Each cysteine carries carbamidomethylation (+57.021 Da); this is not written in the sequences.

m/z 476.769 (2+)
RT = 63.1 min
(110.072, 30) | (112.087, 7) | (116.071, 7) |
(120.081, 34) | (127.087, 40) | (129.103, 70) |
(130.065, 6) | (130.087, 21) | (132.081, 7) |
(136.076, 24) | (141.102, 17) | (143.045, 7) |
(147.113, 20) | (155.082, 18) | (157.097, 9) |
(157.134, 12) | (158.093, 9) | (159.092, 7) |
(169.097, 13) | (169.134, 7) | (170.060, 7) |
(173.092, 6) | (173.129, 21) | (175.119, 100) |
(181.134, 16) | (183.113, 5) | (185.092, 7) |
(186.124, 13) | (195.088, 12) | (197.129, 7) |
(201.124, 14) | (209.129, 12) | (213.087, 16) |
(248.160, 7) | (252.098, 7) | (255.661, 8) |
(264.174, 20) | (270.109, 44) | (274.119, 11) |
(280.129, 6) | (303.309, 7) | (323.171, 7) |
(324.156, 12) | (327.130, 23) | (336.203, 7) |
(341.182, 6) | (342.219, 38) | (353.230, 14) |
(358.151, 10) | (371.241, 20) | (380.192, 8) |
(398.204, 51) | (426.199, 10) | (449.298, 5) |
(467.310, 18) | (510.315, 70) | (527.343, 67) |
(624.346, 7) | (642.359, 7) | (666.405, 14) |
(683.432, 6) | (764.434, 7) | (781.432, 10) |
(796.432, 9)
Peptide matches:
1. GPDGVPVRR, probability 90%
Mods: none
Formula: C40H69N15O12
Theoretical neutral mass: 951.5250 Da
Organism: Mus musculus
Neutral mass: 951.523 Da
What each peak is:
* 175.119 = y1
* 129.103 = int(GV-CO)
* 510.315 = y4-NH3
* 527.343 = y4
* 398.204 = a5
* 270.109 = b3
* 127.087 = a2
* 342.219 = y6++
* 327.130 = b4
* 264.174 = y4++
* 155.082 = b2
* 213.087 = int(PD)
* 666.405 = y6-NH3
* 353.230 = int(PVR)
* 781.432 = y7-NH3
* 426.199 = b5
* 157.097 = int(GV)
* 158.093 = y1-NH3
* 255.661 = y4-NH3++
* 252.098 = b3-H2O
* 185.092 = int(PD-CO)
* 197.129 = int(VP)
* 169.134 = int(VP-CO)
* 112.087 = immonium R-NH3
* 683.432 = y6

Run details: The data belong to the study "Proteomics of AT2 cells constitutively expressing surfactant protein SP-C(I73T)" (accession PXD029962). The material is from Mus musculus. AT2 cells isolated, proteins extracted by MPLEx, reduced, alkylated, trypsin digested, C18 desalted; nanoLC (70 cm C18) on Q Exactive HF-X, data-dependent HCD, label-free. Experimental condition: strain: C57BL/6J; material: isolated lung alveolar type 2 cells; genotype: wild type (WT/CreERT). Proteins were proteolysed with trypsin. Dissociation method: HCD.